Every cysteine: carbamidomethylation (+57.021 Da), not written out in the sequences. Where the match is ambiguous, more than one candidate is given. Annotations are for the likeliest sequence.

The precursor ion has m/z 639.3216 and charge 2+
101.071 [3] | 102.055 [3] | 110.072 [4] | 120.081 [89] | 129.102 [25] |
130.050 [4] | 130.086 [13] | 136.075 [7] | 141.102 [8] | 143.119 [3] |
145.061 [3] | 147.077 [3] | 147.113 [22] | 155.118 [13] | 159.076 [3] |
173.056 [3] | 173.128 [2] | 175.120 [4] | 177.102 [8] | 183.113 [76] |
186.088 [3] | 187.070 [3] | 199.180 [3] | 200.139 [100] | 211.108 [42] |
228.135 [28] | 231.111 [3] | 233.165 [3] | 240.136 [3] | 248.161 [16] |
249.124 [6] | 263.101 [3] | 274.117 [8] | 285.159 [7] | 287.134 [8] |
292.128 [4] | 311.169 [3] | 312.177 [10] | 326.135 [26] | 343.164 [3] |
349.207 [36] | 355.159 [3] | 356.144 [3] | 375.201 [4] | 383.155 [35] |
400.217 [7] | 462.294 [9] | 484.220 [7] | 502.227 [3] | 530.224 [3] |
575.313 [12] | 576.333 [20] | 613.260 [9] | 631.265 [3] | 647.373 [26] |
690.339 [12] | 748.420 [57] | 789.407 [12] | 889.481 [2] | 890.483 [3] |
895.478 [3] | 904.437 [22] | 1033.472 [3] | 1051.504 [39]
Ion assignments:
| m/z | ion |
|---|---|
| 147.113 | y1+ |
| 248.161 | y2+ |
| 349.207 | y3+ |
| 462.294 | y4+ |
| 576.333 | y5+ |
| 647.373 | y6+ |
| 748.420 | y7+ |
| 895.478 | y8+ |
| 211.108 | b2+ |
| 326.135 | b3+ |
| 383.155 | b4+ |
| 530.224 | b5+ |
| 631.265 | b6+ |
| 129.102 | y1-H2O+ |
| 130.086 | y1-NH3+ |
| 613.260 | b6-H2O+ |
| 183.113 | a2+ |
| 355.159 | a4+ |
| 502.227 | a5+ |
| 145.061 | int(DG-CO) |
| 173.056 | int(DG) |
| 186.088 | int(AN) |
| 200.139 | int(NI-CO) |
| 228.135 | int(NI) |
| 231.111 | int(FT-H2O) |
| 249.124 | int(FT) |
| 287.134 | int(TAN) |
| 400.217 | int(TANI) |
| 101.071 | Imm-Q |
| 120.081 | Imm-F |
ID: [Gln->pyro-Glu]-QVDGFTANITTK (almost certain)
Formula: C56H88N14O20
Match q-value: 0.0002
Species: Verticillium dahliae
Measured neutral mass: 1276.629 Da
Order taken from the database: Q1-V2

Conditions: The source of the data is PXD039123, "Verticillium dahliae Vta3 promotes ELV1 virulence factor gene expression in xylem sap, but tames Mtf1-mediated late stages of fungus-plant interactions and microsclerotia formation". The origin of the sample is Verticillium dahliae JR2. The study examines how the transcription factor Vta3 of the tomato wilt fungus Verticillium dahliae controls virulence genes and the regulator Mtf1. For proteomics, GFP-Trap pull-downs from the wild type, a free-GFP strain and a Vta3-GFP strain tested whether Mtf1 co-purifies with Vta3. The proteins were cleaved with trypsin. The experiment used Q Exactive HF as its mass spectrometer. Where isotope peaks gave a fragment's charge, it was converted to its singly charged m/z.